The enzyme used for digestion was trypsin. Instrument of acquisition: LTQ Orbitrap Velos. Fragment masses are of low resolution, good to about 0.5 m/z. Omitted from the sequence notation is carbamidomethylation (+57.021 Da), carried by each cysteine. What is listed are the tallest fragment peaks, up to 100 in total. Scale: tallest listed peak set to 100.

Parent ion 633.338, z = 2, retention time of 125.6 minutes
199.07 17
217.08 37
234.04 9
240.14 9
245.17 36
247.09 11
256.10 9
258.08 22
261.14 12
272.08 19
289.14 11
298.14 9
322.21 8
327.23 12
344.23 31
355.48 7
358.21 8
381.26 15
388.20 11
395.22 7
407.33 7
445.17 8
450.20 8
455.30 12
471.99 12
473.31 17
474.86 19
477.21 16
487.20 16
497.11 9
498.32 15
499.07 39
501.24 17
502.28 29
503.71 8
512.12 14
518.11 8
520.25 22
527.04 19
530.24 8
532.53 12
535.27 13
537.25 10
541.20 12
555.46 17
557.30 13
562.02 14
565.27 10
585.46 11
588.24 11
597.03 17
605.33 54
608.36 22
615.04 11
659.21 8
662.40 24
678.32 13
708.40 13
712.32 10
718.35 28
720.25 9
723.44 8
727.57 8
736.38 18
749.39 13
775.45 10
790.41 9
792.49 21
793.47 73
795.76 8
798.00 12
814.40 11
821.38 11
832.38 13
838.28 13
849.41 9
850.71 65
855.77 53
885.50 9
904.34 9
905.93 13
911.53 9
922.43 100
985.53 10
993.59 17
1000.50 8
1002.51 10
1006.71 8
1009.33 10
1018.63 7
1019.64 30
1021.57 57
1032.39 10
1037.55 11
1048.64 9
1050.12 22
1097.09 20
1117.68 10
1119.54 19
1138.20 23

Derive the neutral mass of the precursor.
1264.661 Da, from (m/z − 1.00728) × 2.

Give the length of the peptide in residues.
12 residues.

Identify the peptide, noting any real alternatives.
MLVEGGANLFSK (very high)

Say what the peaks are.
{"a2": 217.08, "y2": 234.04, "b2": 245.17, "b3": 344.23, "y3": 381.26, "a4": 445.17, "b4-H2O": 455.30, "b4": 473.31, "a5": 502.28, "b5": 530.24, "y5": 608.36, "y6-NH3": 662.40, "y7": 736.38, "y8-H2O": 775.45, "y8": 793.47, "b9": 885.50, "y9": 922.43, "y10": 1021.57, "b11": 1119.54}

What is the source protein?
Ankyrin repeats (3 copies) family protein (CGC20_14120, A0A504X6V7), residues 308 to 319 (other genes whose proteins hold it: 1).